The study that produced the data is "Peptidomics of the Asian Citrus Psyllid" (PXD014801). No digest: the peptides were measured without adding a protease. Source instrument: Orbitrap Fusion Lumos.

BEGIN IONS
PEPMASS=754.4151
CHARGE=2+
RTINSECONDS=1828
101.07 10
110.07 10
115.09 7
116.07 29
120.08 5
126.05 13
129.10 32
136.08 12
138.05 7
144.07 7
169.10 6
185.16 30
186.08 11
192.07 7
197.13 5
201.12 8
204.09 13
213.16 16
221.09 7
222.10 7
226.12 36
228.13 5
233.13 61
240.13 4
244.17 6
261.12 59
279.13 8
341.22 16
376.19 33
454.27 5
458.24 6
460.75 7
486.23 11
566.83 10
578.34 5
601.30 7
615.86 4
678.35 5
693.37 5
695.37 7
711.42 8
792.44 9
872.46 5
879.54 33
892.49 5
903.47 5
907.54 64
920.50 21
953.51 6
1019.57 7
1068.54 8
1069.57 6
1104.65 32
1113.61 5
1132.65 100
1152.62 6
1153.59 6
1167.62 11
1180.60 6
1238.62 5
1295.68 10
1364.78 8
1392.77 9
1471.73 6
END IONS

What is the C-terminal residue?
P, that is, proline.

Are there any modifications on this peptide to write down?
None to report.

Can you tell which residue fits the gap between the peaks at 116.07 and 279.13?
The gap amounts to 163.06; the matching residue is tyrosine (Y) at residue mass 163.06.

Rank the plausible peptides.
1) IVQVDRPVPQPYP (99%)

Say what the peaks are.
1132.65 -> b10, 907.54 -> b8, 261.12 -> y2-H2O, 226.12 -> int PQ, 376.19 -> y3, 879.54 -> a8, 1104.65 -> a10, 185.16 -> a2, 116.07 -> y1, 213.16 -> b2, 341.22 -> b3, 136.08 -> Y immonium, 486.23 -> y4-H2O, 1167.62 -> y10, 566.83 -> b10(2+), 101.07 -> Q immonium, 1295.68 -> y11, 1392.77 -> b12, 279.13 -> y2, 1068.54 -> y9, 711.42 -> b6, 601.30 -> y5, 454.27 -> b8(2+), 228.13 -> int VQ, 197.13 -> int PV

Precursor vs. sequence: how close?
m/z (calc) = 754.4170; error = -2.5 ppm.